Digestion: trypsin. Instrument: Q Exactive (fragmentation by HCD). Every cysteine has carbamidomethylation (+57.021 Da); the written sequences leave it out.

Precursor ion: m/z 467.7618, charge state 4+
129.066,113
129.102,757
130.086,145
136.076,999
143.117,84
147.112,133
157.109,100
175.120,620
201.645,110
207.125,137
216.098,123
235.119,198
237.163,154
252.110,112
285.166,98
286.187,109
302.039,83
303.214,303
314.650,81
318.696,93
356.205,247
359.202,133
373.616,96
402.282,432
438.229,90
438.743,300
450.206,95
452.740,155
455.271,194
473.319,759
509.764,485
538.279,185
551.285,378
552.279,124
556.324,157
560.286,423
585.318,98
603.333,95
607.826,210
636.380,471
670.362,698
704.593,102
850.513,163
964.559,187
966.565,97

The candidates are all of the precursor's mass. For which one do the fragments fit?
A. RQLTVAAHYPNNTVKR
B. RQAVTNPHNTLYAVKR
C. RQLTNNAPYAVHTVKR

Choose B, RQAVTNPHNTLYAVKR. Ion types: b and y; matched: 5 for A, 18 for B and 5 for C.

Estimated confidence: almost certain, 99%
Marked peaks: 175.120 [y1] | 303.214 [y2] | 402.282 [y3] | 201.645 [y3 2+] | 473.319 [y4] | 237.163 [y4 2+] | 636.380 [y5] | 318.696 [y5 2+] | 850.513 [y7] | 964.559 [y8] | 285.166 [b2] | 356.205 [b3] | 455.271 [b4] | 556.324 [b5] | 670.362 [b6] | 452.740 [b8 2+] | 509.764 [b9 2+] | 560.286 [b10 2+] | 157.109 [y1-H2O] | 286.187 [y2-NH3] | 551.285 [b10-H2O 2+] | 607.826 [b11-H2O 2+] | 207.125 [PH-CO internal] | 216.098 [TN internal] | 235.119 [PH internal] | 252.110 [HN internal] | 450.206 [TNPH internal] | 136.076 [imm(Y)]